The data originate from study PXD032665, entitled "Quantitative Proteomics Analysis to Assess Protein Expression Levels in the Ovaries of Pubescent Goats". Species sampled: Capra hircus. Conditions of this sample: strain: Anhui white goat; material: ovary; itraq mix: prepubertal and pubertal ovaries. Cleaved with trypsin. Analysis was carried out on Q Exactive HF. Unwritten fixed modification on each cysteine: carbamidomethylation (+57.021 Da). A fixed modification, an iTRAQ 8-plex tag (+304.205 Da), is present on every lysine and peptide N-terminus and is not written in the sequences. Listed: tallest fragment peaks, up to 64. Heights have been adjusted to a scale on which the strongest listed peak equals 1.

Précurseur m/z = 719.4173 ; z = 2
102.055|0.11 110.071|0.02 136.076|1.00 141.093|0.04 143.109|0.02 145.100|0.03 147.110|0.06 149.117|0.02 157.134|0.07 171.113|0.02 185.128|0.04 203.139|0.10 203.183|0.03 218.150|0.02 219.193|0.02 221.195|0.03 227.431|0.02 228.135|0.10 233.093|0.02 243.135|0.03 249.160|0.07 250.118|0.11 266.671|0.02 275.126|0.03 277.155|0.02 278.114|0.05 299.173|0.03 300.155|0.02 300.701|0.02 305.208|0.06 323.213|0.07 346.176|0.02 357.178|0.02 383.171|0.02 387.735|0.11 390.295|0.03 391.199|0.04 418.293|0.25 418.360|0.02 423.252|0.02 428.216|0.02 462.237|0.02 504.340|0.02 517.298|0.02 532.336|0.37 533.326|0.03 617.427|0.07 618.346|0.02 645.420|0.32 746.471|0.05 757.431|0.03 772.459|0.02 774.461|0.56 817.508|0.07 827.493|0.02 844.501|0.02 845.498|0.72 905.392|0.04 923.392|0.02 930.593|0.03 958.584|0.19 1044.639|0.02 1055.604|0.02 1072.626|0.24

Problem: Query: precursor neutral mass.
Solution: It is 1436.820 Da, since (m/z − 1.00728) × 2 gives that value.

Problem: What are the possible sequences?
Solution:
1. LNLEAINYLA, 99%

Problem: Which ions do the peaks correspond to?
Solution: 203.139 -> y2 | 418.293 -> b1 | 532.336 -> b2 | 645.420 -> b3 | 774.461 -> b4 | 845.498 -> b5 | 958.584 -> b6 | 1072.626 -> b7 | 185.128 -> y2-H2O | 757.431 -> b4-NH3 | 827.493 -> b5-H2O | 1055.604 -> b7-NH3 | 390.295 -> a1 | 504.340 -> a2 | 617.427 -> a3 | 746.471 -> a4 | 817.508 -> a5 | 930.593 -> a6 | 228.135 -> internal NL | 243.135 -> internal LE | 249.160 -> internal YL-CO | 250.118 -> internal NY-CO | 277.155 -> internal YL | 278.114 -> internal NY | 357.178 -> internal NLE | 102.055 -> imm E | 136.076 -> imm Y

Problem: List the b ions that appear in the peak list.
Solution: b1, b2, b3, b4, b5, b6 and b7.

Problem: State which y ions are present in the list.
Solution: y2.